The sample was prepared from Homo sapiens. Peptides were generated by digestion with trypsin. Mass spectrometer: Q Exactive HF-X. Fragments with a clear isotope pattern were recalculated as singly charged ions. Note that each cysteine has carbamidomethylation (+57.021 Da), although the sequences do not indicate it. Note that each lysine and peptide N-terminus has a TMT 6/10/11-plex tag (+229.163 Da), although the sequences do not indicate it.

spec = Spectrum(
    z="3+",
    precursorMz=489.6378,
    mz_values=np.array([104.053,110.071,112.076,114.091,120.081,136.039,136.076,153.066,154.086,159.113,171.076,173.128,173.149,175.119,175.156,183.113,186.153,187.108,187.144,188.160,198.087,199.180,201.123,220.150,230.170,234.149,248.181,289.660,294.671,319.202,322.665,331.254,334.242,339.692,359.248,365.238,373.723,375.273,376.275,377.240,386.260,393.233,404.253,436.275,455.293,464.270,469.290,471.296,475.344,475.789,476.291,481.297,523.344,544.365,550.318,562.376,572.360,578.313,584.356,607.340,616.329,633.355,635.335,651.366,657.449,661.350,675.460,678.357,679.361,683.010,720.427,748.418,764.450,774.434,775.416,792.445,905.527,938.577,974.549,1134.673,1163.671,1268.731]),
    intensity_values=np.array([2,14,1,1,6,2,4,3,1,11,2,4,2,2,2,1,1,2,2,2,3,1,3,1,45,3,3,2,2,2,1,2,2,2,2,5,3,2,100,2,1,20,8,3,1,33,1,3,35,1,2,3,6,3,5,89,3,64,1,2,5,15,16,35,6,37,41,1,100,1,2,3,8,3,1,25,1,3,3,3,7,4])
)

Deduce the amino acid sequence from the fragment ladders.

Precursor m/z = 489.6378, charge = 3+, neutral mass = 1465.892 Da.

y ions: C-terminus first, starting mass water plus a proton (19.018):
y1 376.275: +357.257 = K(+229.16)
y2 475.344: +99.069 = V
y3 562.376: +87.032 = S
y4 675.460: +113.084 = L/I
Intact peptide (MH+) less the final y ion: 791.44 = unidentified residues

We read the b series from the N-terminus, starting from a proton (1.007):
b1 393.233: +392.226 = Y with the terminal +229.16
b2 464.270: +71.037 = A
b3 578.313: +114.043 = N
b4 679.361: +101.048 = T
b5 792.445: +113.084 = L/I
b6 905.527: +113.082 = L/I
Beyond the last b ion, up to the whole peptide (MH+, less water): 543.36 = unidentified residues

The matched sequence, YANTLLSVK, has a theoretical mass of 1465.891 Da. Telling L from I takes more than these masses.

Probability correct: 0.99
Fragment matches: {"376.275": "y1", "679.361": "b4", "562.376": "y3", "578.313": "b3", "230.170": "tag ion", "675.460": "y4", "661.350": "b4-H2O", "651.366": "a4", "475.344": "y2", "464.270": "b2", "792.445": "b5", "393.233": "b1", "159.113": "int SV-CO", "764.450": "a5", "657.449": "y4-H2O", "550.318": "a3", "365.238": "a1", "173.128": "int LS-CO", "136.076": "imm(Y)", "201.123": "int LS", "436.275": "a2", "774.434": "b5-H2O", "974.549": "b7-H2O", "544.365": "y3-H2O", "187.108": "int SV", "359.248": "y1-NH3", "905.527": "b6", "386.260": "y5-NH3++", "183.113": "int LS-H2O", "775.416": "b5-NH3"}